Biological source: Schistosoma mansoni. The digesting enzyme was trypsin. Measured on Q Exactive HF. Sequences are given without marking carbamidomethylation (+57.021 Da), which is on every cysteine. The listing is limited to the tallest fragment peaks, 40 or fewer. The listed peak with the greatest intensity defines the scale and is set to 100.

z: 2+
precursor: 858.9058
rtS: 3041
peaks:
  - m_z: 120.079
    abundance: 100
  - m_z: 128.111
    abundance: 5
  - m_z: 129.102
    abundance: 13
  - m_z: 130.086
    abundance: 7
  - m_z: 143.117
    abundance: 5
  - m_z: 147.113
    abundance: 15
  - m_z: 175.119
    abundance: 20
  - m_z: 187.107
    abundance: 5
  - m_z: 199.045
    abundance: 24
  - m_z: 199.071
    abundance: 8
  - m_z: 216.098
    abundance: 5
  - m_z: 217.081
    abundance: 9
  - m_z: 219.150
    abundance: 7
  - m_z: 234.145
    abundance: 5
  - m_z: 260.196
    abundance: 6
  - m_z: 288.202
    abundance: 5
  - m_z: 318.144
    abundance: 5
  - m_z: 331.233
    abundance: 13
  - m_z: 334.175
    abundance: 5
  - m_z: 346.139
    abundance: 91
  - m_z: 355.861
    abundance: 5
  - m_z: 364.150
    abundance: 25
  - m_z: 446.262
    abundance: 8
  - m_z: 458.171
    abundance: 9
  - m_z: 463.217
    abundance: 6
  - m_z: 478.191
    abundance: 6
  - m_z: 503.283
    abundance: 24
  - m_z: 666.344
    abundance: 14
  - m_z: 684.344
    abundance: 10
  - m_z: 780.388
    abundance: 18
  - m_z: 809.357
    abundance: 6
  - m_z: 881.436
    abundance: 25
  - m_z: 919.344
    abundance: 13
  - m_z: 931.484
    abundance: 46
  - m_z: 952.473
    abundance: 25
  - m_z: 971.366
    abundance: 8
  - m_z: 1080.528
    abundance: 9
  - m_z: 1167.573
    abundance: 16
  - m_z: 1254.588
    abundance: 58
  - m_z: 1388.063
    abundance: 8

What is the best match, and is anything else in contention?
DTFVSSQATNYGN(+0.98)ALK
P(correct): 99%

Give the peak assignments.
120.08  Imm-F
129.10  y1-H2O
130.09  y1-NH3
147.11  y1
187.11  VS internal
199.07  b2-H2O
216.10  SQ internal
217.08  b2
260.20  y2
331.23  y3
334.18  FVS internal
346.14  b3-H2O
364.15  b3
446.26  y4
463.22  b4
503.28  y5
666.34  y6
780.39  y7
881.44  y8
952.47  y9
1080.53  y10
1167.57  y11
1254.59  y12

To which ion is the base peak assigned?
The ion Imm-F gives the peak at m/z 120.079; it corresponds to the immonium ion of phenylalanine.